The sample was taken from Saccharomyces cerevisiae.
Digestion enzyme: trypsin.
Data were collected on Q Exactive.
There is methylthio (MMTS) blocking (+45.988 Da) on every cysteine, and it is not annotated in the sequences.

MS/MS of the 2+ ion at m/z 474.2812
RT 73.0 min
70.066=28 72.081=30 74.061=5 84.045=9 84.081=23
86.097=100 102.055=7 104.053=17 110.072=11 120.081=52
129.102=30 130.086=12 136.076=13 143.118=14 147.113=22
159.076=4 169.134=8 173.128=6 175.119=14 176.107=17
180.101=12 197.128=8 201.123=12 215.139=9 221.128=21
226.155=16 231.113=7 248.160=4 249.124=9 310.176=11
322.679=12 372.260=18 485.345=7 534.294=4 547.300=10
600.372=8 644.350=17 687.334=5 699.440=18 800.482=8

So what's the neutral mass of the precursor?
Subtract 1.00728 from the m/z and multiply the result by 2: 946.548 Da.

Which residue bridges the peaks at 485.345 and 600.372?
Measured gap 115.027 versus residue mass 115.027: a match to aspartate (D).

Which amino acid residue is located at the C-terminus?
K, lysine.

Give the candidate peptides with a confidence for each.
FTVDLPKK [very high]

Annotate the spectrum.
70.07 [imm. P]; 72.08 [imm. V]; 74.06 [imm. T]; 84.08 [imm. K-NH3]; 86.10 [imm. L/I]; 120.08 [imm. F]; 129.10 [y1-H2O]; 130.09 [y1-NH3]; 147.11 [y1]; 173.13 [int. TV-CO]; 201.12 [int. TV]; 221.13 [a2]; 226.16 [int. PK]; 231.11 [b2-H2O]; 249.12 [b2]; 372.26 [y3]; 485.35 [y4]; 600.37 [y5]; 699.44 [y6]; 800.48 [y7]

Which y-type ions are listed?
y1, y3, y4, y5, y6 and y7.

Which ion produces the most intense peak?
m/z 86.097: imm. L/I, the immonium ion of leucine or isoleucine.